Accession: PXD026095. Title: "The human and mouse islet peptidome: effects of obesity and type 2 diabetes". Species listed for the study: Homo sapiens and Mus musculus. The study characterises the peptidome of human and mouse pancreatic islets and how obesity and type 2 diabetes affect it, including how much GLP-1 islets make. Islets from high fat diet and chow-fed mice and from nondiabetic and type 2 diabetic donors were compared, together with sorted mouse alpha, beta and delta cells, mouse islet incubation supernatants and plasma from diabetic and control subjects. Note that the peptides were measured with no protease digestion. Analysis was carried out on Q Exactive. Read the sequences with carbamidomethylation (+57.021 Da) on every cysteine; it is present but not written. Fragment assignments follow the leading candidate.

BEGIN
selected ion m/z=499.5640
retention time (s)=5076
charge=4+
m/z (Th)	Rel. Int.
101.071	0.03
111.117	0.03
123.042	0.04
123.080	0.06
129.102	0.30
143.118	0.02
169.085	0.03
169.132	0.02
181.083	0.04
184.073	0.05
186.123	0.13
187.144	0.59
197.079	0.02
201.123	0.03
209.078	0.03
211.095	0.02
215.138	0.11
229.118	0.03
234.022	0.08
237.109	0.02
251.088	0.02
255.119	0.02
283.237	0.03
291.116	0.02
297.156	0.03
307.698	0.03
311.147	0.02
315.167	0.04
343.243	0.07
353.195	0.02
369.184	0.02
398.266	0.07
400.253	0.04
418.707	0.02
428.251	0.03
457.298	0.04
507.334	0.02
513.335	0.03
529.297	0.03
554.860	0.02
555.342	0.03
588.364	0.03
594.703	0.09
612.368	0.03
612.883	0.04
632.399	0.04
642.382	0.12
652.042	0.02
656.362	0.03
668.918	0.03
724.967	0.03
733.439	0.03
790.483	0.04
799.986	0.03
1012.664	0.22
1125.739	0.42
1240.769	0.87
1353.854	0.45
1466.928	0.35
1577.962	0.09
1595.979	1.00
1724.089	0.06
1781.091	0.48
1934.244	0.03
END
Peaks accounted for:
- y5(2+), 343.243
- y7(2+) +LD, 457.298
- y8 +V, 1012.664
- y9 +L, 1125.739
- y10 +D, 1240.769
- y11 +I, 1353.854
- y12 +I, 1466.928
- y13 +E, 1595.979
- y14 +K, 1724.089
- y15 +G, 1781.091
- b2 +TI, 215.138
- b4 +GK, 400.253
- b5 +E, 529.297
- b6 +I, 642.382
- b14(2+), 790.483
- y9-17(2+), 554.860
- y10-17(2+), 612.368
- y11-17(2+), 668.918
- y12-18(2+), 724.967
- y13-18, 1577.962
- a2, 187.144
- internal GK, 186.123
- internal ID-28, 201.123
- internal ID, 229.118
- internal GKE-18, 297.156
- internal GKE, 315.167
- internal IGKE, 428.251
Best match: TIGKEIIDLVLDRIRKL, probability 99%
Molecular formula: C90H163N25O25
Share of listed intensity explained: 79%
Cleavages seen: 11 of 16
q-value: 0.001